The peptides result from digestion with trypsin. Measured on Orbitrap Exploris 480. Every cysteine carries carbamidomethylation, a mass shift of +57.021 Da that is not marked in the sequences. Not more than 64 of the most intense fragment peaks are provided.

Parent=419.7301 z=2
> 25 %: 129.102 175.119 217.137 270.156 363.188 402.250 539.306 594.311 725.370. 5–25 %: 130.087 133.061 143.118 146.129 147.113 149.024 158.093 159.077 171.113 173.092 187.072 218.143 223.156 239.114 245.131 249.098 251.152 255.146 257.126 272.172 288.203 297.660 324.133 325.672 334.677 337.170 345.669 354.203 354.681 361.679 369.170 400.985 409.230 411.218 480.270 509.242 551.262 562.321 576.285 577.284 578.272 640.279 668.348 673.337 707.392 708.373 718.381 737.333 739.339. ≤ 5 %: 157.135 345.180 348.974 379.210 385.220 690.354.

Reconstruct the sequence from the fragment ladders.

The precursor m/z of 419.7301 at charge 2+ translates to a neutral mass of 837.446 Da.

y series (read from the C-terminus; start 19.018, water plus a proton):
y1 175.119: +156.101 = R
y2 288.203: +113.084 = L/I
y3 402.250: +114.047 = N
y4 539.306: +137.056 = H
y5 668.348: +129.042 = E
y6 725.370: +57.022 = G
MH+ minus the last y ion: 113.08 = L/I

b ions: N-terminus first, starting mass one proton (1.007):
b2 171.113: +170.106 = a gap that could be A + V, or G + L/I
b? 551.262: +380.149 = a gap of unknown composition
From: last b ion; to: whole peptide (MH+ - H2O); difference: 269.18 = a gap that could be L/I + R

Match = LGEHNIR, mass (calc.) = 837.446 Da. The steps do not tell L from I, so the letters chosen there are not shown by the ladders.

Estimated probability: 99%
Fragment matches:
363.188,y6^2
725.370,y6
270.156,y4^2
539.306,y4
175.119,y1
402.250,y3
668.348,y5
325.672,y5-18^2
171.113,b2
288.203,y2
334.677,y5^2
143.118,a2
159.077,int GE-28
411.218,prec-17^2
551.262,b5
187.072,int GE
324.133,int GEH
158.093,y1-17
385.220,y3-17
Likely interfering peptide: MLNAHPR, 2+, precursor 419.72. Ions: b2 245.131, y2 272.172, y3 409.230, y4 480.270, y5 594.311, y6 707.392